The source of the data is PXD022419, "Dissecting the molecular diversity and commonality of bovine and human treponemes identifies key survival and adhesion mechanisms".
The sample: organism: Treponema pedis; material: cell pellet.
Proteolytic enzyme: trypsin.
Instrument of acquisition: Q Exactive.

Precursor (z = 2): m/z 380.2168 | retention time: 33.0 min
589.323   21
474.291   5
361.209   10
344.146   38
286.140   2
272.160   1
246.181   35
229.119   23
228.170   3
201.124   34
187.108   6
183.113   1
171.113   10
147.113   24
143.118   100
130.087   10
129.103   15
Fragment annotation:
147.11 y1
246.18 y2
361.21 y3
474.29 y4
589.32 y5
171.11 b2
286.14 b3
129.10 y1-H2O
130.09 y1-NH3
228.17 y2-H2O
143.12 a2
201.12 internal LD-CO
229.12 internal LD
344.15 internal DID
Candidates, best first:
#1 GLDIDVK - 98%
Mods: none; Chemical formula: C33H58N8O12; Mass error: +2.1 ppm; Explained intensity: 97%; Bond coverage: 5 of 6; From protein: (Fe-S)-binding protein (TPE_1245, S5ZU81); Residues: 699-705; Order taken from the database: G1-L2